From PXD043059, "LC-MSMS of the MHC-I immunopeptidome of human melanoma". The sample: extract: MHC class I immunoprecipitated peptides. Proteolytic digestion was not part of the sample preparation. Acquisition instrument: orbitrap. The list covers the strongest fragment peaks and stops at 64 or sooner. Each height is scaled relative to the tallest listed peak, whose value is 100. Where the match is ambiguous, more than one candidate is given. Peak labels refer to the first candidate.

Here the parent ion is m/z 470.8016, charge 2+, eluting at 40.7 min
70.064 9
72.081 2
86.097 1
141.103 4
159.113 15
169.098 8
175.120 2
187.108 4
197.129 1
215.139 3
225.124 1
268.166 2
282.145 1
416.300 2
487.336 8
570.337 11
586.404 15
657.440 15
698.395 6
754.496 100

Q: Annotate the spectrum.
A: 175.12 is y1 +R, 416.30 is y3 +KL, 487.34 is y4 +A, 586.40 is y5 +V, 657.44 is y6 +A, 754.50 is y7 +P, 187.11 is b2 +SV, 169.10 is b2-H2O, 159.11 is a2, 197.13 is internal-VP, 268.17 is internal-VPA, 70.06 is P immonium, 72.08 is V immonium, 86.10 is L/I immonium

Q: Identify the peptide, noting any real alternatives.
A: SVPAVAKLR [0.99]

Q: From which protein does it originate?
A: Lon protease homolog 2, peroxisomal (LONP2, Q86WA8), residues 164 to 172.